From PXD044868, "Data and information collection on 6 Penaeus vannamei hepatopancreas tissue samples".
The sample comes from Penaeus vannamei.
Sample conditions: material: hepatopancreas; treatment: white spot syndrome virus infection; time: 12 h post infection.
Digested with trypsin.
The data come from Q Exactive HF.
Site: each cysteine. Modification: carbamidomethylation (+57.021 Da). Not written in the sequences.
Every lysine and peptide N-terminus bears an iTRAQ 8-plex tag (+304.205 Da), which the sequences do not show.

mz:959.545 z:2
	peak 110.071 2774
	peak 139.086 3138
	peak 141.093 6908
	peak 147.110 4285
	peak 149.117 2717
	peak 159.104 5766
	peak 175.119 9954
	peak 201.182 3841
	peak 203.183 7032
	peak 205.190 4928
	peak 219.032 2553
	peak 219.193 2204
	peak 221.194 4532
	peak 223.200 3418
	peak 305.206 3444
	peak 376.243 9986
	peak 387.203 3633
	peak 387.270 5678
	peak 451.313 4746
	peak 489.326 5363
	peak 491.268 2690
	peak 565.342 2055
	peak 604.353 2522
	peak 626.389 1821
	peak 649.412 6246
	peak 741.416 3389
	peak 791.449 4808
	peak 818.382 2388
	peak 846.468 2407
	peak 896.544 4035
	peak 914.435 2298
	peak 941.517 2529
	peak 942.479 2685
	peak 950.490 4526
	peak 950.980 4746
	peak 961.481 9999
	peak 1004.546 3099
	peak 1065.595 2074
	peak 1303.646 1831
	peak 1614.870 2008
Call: ALHDAGLTWPTK
Est. probability: 0.90
PTMs: only the fixed ones; Calculated monoisotopic mass: 1917.0934 Da; Species: Penaeus vannamei; Order not shown by the fragments: A5-W9, P10-T11
Ions assigned:
376.243 b1+
649.412 y3+
489.326 b2+
451.313 y1+
741.416 b4+
110.071 immonium H
1065.595 b8-H2O+
626.389 b3+